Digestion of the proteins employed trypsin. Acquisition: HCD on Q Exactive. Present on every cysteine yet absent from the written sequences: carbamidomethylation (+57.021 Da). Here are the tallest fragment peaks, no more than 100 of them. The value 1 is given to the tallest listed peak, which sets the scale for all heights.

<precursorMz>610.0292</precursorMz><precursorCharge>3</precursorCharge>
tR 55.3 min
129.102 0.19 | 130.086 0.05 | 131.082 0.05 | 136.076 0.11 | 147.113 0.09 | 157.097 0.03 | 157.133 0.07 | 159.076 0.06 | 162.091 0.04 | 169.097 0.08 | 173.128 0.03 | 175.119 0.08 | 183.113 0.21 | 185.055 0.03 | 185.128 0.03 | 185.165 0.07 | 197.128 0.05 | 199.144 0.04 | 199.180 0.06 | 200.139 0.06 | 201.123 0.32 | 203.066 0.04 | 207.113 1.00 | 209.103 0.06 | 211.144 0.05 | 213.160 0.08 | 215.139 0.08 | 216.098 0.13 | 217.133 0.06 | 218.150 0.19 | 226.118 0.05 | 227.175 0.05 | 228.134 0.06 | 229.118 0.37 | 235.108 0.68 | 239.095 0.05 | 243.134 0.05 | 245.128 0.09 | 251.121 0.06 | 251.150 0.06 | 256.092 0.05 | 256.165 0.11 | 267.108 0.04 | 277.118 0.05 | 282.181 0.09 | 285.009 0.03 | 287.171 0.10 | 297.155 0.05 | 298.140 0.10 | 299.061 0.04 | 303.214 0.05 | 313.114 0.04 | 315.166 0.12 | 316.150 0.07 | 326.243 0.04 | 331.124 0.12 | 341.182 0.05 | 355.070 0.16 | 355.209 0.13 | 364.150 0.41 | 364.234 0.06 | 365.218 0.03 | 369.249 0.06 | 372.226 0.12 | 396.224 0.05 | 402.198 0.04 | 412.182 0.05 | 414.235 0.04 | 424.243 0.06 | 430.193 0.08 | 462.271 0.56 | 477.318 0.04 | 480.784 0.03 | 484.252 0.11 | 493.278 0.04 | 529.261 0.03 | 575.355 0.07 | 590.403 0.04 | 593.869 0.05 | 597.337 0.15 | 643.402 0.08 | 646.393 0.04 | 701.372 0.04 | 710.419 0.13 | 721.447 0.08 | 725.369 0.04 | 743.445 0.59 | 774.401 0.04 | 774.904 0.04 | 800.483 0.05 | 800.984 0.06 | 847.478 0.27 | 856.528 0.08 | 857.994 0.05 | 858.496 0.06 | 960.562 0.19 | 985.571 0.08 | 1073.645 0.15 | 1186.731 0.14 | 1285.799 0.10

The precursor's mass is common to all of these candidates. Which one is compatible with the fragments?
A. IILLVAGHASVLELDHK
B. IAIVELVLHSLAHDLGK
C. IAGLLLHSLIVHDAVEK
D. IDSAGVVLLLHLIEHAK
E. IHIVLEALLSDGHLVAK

IDSAGVVLLLHLIEHAK, candidate D. The number of matched b and y ions is 3 for A, 3 for B, 3 for C, 20 for D and 5 for E.

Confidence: 0.99
Assigned peaks: 129.10 [y1-H2O], 130.09 [y1-NH3], 147.11 [y1], 200.14 [y2-H2O], 201.12 [a2], 216.10 [int SAG], 218.15 [y2], 228.13 [int AGV], 229.12 [b2], 256.17 [int GVV], 298.14 [b3-H2O], 315.17 [int SAGV], 316.15 [b3], 326.24 [int VLL], 331.12 [int DSAG], 355.21 [y3], 364.23 [int LLH], 369.25 [int GVVL], 424.24 [y7++], 477.32 [int LLLH], 480.78 [y8++], 484.25 [y4], 493.28 [int HLIE], 593.87 [y10++], 597.34 [y5], 643.40 [y11++], 710.42 [y6], 721.45 [y13++], 800.48 [y15++], 800.98 [y15++ isotope], 847.48 [y7], 857.99 [y16++], 858.50 [y16++ isotope], 960.56 [y8], 1073.65 [y9], 1186.73 [y10], 1285.80 [y11]
Probable co-eluting peptide: SFELPALPFAK (2+), giving 235.11 [b2], 364.15 [b3], 365.22 [y3], 462.27 [y4], 575.36 [y5], 646.39 [y6], 743.45 [y7], 856.53 [y8], 985.57 [y9]